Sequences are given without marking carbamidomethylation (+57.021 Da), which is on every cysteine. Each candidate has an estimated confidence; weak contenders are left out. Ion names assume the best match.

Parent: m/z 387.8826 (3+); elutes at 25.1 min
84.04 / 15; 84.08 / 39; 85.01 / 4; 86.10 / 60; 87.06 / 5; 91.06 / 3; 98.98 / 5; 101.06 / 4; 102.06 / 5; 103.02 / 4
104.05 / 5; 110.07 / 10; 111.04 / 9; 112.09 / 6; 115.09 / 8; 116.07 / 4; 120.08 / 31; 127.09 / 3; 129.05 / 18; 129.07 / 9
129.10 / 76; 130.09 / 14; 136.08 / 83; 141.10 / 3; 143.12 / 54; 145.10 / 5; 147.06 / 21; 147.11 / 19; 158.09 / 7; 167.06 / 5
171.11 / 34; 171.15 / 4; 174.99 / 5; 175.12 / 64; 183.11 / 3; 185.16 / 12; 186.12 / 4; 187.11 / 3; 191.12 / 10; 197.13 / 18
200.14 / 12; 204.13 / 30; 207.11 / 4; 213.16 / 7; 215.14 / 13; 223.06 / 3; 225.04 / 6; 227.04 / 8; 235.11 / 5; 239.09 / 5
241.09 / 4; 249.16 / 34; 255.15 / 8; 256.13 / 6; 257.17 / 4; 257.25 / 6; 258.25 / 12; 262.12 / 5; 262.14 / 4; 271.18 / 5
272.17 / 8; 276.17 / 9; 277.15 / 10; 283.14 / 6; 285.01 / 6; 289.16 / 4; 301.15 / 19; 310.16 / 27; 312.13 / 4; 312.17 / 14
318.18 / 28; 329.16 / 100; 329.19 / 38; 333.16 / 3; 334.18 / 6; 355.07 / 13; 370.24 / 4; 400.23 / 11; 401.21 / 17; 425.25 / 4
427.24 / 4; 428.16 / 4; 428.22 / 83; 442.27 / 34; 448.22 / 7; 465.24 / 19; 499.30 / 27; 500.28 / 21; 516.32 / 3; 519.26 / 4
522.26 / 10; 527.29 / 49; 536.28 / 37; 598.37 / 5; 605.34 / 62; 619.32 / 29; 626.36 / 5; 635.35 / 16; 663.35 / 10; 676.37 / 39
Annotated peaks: [(329.16, "b3"), (428.22, "b4"), (129.10, "y1-H2O"), (527.29, "b5"), (84.08, "imm. K-NH3"), (536.28, "y5"), (120.08, "imm. F"), (204.13, "y2"), (318.18, "y3"), (499.30, "a5"), (301.15, "y3-NH3"), (465.24, "y4"), (147.11, "y1"), (635.35, "y6"), (130.09, "y1-NH3"), (400.23, "a4"), (255.15, "b5-H2O²⁺"), (448.22, "y4-NH3"), (112.09, "imm. R-NH3"), (626.36, "b6"), (598.37, "a6"), (87.06, "imm. N"), (519.26, "y5-NH3"), (312.13, "b3-NH3"), (186.12, "y2-H2O"), (333.16, "internal AFN"), (187.11, "y2-NH3")]
Best match: RGDVVVAFNGK
Estimated probability: 0.99
Modified residues: none; Monoisotopic mass: 1160.6302 Da; Mass error: -3.6 ppm; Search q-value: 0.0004; Source protein: Putative periplasmic serine endoprotease DegP-like (htrA, A0A0K2GGK4); Organism: Nitrospira moscoviensis; Order not fixed by the main ion series: R1-D3
Looks chimeric with: VAYLGPR (2+), giving b2 171.11, y1 175.12, y3 329.19, b3 334.18, y4 442.27, y5 605.34, y6 676.37

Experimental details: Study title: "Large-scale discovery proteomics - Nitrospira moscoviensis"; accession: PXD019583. The analysed material came from Nitrospira moscoviensis. Soluble proteins: bead/sonication lysis, TCA precipitation, urea, DTT/IAM, trypsin, high pH RP fractionation (8 fractions). Membranes: French press, ultracentrifugation, DDM solubilisation, LysC/trypsin/chymotrypsin digests, Oasis HLB. Nano-LC DDA on Q Exactive Plus, duplicate injections. Sample details: run type: fraction series; strain: M-1; genome: NZ_CP011801.1; material: cells; medium: NOB mineral salts medium with nitrite; setting: membrane bioreactor, steady state; extract: soluble protein fraction, high pH reversed-phase fractionated; fraction: high pH fraction 3. Digestion of the proteins employed trypsin.